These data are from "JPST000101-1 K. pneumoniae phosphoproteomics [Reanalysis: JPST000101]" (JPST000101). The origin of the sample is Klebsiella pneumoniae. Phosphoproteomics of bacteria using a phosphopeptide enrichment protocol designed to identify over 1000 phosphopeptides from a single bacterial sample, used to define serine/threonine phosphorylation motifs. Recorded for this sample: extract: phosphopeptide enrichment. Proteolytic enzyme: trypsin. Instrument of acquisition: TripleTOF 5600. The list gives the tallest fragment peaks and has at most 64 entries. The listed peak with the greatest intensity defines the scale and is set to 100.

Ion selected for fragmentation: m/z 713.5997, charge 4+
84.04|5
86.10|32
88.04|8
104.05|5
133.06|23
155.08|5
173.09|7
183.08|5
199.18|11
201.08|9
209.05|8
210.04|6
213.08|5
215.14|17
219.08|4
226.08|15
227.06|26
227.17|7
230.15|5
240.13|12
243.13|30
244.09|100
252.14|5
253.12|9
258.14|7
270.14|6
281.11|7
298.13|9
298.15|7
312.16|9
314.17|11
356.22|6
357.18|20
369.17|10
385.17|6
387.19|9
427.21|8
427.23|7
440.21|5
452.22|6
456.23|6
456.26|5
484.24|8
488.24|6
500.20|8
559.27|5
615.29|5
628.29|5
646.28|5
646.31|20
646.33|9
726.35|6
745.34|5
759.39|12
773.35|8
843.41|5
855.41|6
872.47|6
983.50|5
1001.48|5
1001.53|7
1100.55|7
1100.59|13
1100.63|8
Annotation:
387.19,y3 +PDR
244.09,b2 +NE
226.08,b2-H2O
227.06,b2-NH3
252.14,int. GPP
357.18,int. GALD
84.04,imm E-H2O
86.10,imm L/I
88.04,imm D
104.05,imm M
Top candidate: NEQDMAMAGALDGVFIPHLRGSGPPDR (40%)
Measured neutral mass: 2850.370 Da